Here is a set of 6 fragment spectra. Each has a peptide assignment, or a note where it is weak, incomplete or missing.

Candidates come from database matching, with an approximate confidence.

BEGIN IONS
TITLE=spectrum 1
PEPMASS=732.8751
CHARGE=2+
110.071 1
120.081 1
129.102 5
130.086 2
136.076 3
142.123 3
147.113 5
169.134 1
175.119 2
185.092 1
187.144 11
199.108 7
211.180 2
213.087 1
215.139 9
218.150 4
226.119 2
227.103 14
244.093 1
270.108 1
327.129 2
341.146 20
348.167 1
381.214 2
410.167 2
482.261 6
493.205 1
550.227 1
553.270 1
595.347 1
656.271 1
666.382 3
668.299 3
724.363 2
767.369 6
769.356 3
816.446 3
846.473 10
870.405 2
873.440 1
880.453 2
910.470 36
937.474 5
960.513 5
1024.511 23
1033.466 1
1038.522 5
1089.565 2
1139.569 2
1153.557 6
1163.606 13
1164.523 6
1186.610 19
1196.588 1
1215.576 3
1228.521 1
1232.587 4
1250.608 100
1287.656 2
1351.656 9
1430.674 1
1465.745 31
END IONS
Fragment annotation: 129.102 = y1-H2O, 130.086 = y1-NH3, 136.076 = imm. Y, 147.113 = y1, 187.144 = a2, 199.108 = internal TP, 215.139 = b2, 218.150 = y2, 227.103 = internal PQ[Deamidated], 244.093 = internal Q[Deamidated]N, 341.146 = internal PQ[Deamidated]N, 381.214 = y3, 482.261 = y4, 595.347 = y5, 656.271 = internal PQ[Deamidated]NPM[Oxidation]A, 666.382 = y6, 724.363 = p-NH3²⁺, 846.473 = y8-CH4SO, 870.405 = b8, 910.470 = y8, 960.513 = y9-CH4SO, 1024.511 = y9, 1089.565 = y10-CH4SO, 1153.557 = y10, 1186.610 = y11-CH4SO, 1232.587 = y11-H2O, 1250.608 = y11, 1287.656 = y12-CH4SO, 1351.656 = y12
Best match: ITPQ[Deamidated]NPM[Oxidation]AITYAK (0.90) / ITPQ[Deamidated]NP[Oxidation]MAITYAK (0.05)
Mass error: +1.8 ppm | Residues whose order the peaks leave open: P6-M7

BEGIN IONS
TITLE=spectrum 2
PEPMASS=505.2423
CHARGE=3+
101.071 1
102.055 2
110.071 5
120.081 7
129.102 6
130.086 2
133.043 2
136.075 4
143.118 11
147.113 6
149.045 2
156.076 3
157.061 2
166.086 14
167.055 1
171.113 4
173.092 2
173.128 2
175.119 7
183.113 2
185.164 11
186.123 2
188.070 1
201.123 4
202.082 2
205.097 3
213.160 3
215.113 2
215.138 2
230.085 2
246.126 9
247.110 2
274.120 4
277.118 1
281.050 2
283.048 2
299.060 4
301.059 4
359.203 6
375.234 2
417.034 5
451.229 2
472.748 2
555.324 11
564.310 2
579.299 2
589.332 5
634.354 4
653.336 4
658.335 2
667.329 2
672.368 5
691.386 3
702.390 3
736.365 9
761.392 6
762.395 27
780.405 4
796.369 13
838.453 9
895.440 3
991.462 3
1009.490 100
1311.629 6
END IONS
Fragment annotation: 102.055 = imm. E, 110.071 = imm. H, 120.081 = imm. F, 175.119 = y1, 202.082 = b2, 359.203 = y3, 555.324 = y5, 702.390 = y6, 1311.629 = y11
Best match: SNDEVEHFPVPSR isolated at M+1 (0.55) / something else (0.45)

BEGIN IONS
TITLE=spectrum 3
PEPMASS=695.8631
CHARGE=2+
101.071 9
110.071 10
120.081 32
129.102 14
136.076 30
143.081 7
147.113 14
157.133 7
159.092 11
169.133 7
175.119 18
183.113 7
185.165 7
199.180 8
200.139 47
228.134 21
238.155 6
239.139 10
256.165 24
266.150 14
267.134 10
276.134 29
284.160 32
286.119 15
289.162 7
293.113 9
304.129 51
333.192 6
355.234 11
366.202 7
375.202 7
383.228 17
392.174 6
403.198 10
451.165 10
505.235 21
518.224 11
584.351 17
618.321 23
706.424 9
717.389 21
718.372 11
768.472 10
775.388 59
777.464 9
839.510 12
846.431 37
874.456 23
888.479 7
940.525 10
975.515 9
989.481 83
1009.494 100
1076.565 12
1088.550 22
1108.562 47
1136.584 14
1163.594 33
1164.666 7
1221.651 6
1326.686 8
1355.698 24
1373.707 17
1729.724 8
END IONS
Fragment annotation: 129.102 = y1-H2O, 147.113 = y1, 159.092 = imm. W, 200.139 = a2, 228.134 = b2, 333.192 = y2, 888.479 = y7, 975.515 = y8, 1076.565 = y9, 1163.594 = y10
Best match: NLSTSLEDVVWK (0.85) / NLSTSLDEVVWK (0.05)
Mass error: -1.7 ppm | Residues whose order the peaks leave open: N1-L2, L6-V10

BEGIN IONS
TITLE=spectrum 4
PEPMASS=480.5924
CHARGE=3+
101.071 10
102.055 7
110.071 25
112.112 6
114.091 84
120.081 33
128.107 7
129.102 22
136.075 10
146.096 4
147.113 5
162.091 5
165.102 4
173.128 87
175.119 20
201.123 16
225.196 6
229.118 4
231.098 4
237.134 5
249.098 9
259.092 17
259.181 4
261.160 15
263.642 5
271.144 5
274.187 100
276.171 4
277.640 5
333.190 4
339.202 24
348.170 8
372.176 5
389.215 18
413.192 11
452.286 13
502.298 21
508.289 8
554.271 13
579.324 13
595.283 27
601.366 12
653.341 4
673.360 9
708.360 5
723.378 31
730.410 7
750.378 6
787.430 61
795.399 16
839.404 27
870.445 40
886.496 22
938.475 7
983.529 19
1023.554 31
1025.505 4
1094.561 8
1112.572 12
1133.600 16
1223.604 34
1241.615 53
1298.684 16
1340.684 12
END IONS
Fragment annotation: 101.071 = imm. Q, 102.055 = imm. E, 110.071 = imm. H, 114.091 = a1, 120.081 = imm. F, 175.119 = y1, 201.123 = internal EV-CO, 229.118 = internal EV, 237.134 = internal HV, 261.160 = a2, 271.144 = b2-H2O, 274.187 = y2, 277.640 = b4²⁺, 389.215 = y3, 413.192 = internal FQH, 502.298 = y4, 554.271 = b4, 601.366 = y5, 653.341 = b5, 730.410 = y6, 787.430 = y7, 839.404 = b7, 886.496 = y8, 938.475 = b8, 1023.554 = y9, 1133.600 = y10-H2O, 1298.684 = y11
Best match: [Acetyl]-VFQHVGEVIDVR (0.75) / something else (0.25)

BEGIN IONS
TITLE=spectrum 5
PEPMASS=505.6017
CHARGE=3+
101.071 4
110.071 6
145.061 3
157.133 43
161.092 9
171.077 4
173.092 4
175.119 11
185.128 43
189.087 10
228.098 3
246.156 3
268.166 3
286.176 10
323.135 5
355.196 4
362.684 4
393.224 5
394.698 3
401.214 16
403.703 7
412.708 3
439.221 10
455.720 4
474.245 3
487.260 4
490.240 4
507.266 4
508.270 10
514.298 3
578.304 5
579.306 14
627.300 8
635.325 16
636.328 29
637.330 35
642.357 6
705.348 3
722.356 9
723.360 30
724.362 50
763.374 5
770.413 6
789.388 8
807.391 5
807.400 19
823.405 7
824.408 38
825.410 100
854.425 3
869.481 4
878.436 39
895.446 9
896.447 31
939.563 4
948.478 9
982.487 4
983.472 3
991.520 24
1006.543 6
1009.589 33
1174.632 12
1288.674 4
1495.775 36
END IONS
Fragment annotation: 101.071 = a1, 110.071 = imm. H, 175.119 = y1, 323.135 = b3-NH3, 401.214 = y3, 490.240 = b5-H2O, 514.298 = y4, 579.306 = y10-NH3²⁺, 627.300 = b6-H2O, 636.328 = y11-NH3²⁺, 642.357 = y5, 770.413 = y6, 854.425 = b8-H2O, 869.481 = y7, 982.487 = b9-H2O, 983.472 = b9-NH3, 1006.543 = y8, 1174.632 = y10, 1288.674 = y11
Best match: QPNPAHVQQLPER isolated at M+1 (0.99)
Residues whose order the peaks leave open: Q1-P2, P4-A5, P11-E12

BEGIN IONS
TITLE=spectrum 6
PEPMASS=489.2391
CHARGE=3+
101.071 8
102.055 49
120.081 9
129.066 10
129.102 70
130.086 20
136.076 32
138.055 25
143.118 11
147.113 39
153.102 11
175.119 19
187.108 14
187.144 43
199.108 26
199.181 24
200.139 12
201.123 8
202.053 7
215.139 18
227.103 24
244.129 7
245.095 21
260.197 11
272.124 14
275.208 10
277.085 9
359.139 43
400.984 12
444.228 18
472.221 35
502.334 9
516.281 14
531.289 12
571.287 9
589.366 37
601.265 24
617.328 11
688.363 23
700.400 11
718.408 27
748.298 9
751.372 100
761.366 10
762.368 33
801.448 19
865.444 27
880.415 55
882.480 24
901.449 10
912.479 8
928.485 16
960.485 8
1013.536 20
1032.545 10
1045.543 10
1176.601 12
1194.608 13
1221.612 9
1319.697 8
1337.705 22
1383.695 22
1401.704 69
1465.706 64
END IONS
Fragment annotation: 102.055 = imm. E, 129.102 = y1-H2O, 130.086 = y1-NH3, 147.113 = y1, 245.095 = b2, 275.208 = y2, 359.139 = b3, 444.228 = a4, 472.221 = b4, 502.334 = y4, 589.366 = y5, 601.265 = b5, 700.400 = y6-H2O, 718.408 = y6, 748.298 = b6, 801.448 = y7-CH4SO, 865.444 = y7, 1221.612 = y10, 1465.706 = p
Best match: [Acetyl]-AMNLEM[Oxidation]ESNLKK (0.90)
Mass error: +0.1 ppm | Residues whose order the peaks leave open: A1-M2, N9-L10

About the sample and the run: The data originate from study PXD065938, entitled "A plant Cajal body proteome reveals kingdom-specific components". Taxon: Nicotiana benthamiana. The peptides result from digestion with trypsin. The software merged each recognised isotope cluster into one peak at charge 1.